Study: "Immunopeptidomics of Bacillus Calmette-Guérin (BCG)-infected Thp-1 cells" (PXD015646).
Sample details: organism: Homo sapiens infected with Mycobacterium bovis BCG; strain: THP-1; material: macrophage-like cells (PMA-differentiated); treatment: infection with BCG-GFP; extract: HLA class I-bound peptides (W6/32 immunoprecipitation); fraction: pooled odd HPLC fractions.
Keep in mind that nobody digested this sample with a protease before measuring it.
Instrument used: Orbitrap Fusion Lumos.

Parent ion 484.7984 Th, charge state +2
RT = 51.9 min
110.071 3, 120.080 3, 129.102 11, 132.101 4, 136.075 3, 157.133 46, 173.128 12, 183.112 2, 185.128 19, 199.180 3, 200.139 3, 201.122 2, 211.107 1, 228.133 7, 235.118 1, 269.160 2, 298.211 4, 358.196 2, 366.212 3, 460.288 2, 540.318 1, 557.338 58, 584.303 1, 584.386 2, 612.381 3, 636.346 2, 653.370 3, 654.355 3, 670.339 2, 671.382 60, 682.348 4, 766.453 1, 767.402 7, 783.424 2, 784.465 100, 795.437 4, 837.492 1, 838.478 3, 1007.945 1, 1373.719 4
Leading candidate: AIINPRTAL (confidence 99%)
Mass error: +0.8 ppm; Intensity explained: 79%; Backbone bonds with an ion: 6 of 8
Explained peaks:
132.10  y1
157.13  a2
185.13  b2
200.14  int. IN-CO
228.13  int. IN
298.21  b3
460.29  y4
557.34  y5
653.37  y6-H2O
654.36  y6-NH3
671.38  y6
766.45  b7
784.47  y7
837.49  b8